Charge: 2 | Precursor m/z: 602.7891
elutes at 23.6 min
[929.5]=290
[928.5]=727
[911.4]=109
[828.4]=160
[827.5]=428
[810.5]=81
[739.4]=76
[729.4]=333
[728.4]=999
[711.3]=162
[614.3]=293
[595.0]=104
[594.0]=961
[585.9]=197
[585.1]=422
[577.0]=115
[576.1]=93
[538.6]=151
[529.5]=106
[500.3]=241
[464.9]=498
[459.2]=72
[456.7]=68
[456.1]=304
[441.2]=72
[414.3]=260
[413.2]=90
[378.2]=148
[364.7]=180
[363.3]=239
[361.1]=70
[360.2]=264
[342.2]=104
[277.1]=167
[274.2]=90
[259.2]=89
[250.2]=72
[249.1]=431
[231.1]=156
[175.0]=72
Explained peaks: y1 +R = 175.0 | y3 +ST = 363.3 | y4 +H = 500.3 | y5 +N = 614.3 | y6 +N = 728.4 | y6++ = 364.7 | y7 +V = 827.5 | y7++ = 414.3 | y8 +T = 928.5 | y8++ = 464.9 | y9++ +F = 538.6 | b2 +EF = 277.1 | b3 +T = 378.2 | y6-NH3 = 711.3 | y7-NH3 = 810.5 | b3-H2O = 360.2 | b4-H2O = 459.2 | a2 = 249.1 | b2-H2O or y2-NH3 = 259.2 | b8-H2O or y8-NH3 = 911.4 | precursor-H2O++ = 594.0 | b3-H2O iso1 = 361.1 | y6 iso1 = 729.4 | y7 iso1 = 828.4
Proposed peptide: EFTVNNHSTR (0.99)
PTMs: none
Elemental formula: C50H77N17O18
Mass error: +0.3 ppm
Bonds covered: 8 of 9
Precursor neutral mass: 1203.564 Da
Order not shown by the fragments: S8-T9

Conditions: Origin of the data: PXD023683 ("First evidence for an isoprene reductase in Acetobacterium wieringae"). Experimental condition: organism: enrichment culture (Acetobacterium wieringae and Comamonas sp.); material: cells; medium: H2/bicarbonate minimal medium; treatment: isoprene; time: 10 days. Digestion: trypsin. Fragmentation: HCD; instrument: Orbitrap Fusion Lumos. Low-resolution MS/MS; allow 0.5 m/z on fragment masses.